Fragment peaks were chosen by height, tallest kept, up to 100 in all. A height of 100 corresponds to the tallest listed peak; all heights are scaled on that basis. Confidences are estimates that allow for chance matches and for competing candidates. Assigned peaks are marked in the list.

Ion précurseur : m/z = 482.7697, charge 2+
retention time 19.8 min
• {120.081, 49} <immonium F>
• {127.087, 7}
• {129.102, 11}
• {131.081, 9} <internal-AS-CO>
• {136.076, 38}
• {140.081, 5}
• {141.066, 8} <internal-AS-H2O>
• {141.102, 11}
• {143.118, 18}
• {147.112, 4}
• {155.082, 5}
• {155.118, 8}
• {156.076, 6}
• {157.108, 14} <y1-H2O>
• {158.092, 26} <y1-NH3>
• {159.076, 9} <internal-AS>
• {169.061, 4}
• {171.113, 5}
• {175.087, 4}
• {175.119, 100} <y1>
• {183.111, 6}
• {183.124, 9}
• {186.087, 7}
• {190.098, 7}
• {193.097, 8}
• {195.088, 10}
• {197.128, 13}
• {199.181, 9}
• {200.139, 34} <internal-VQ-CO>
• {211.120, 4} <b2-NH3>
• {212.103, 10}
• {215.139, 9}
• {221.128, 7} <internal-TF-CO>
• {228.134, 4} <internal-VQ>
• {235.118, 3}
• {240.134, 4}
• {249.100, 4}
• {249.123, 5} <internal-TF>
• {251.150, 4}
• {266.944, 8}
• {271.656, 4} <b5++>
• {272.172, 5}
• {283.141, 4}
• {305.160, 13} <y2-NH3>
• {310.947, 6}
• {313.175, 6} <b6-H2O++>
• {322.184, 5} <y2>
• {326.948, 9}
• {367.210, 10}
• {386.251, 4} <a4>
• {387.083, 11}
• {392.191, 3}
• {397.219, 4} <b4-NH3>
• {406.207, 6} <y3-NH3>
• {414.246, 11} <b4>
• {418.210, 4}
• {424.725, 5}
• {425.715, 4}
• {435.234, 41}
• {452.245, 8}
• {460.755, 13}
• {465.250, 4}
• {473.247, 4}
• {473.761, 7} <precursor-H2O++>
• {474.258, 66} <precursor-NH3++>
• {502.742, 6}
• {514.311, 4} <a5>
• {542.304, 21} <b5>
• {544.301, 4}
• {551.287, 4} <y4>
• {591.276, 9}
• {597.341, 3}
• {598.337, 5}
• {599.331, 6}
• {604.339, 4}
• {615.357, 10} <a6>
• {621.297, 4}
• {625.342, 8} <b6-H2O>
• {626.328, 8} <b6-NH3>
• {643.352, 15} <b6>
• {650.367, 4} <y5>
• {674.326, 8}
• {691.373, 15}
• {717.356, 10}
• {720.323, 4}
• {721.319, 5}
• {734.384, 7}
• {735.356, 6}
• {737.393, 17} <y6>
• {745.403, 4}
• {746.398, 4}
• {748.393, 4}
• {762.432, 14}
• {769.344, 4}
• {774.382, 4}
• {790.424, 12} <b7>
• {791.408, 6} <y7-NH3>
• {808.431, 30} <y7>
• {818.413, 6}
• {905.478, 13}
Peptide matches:
  RASVQTFR: almost certain
PTMs: none; Elemental formula: C41H69N15O12; Monoisotopic mass: 963.5250 Da; Error: -0.2 ppm; Explained intensity: 51%; Bonds covered: 7 of 7; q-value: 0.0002; Source protein: Coatomer subunit alpha (PTSG_00437, F2TWH1); Residues: 279-286; Precursor neutral mass: 963.525 Da; Residues the ladder does not order: none

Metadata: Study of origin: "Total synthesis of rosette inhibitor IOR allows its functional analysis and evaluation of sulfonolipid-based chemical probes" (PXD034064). Digest: trypsin.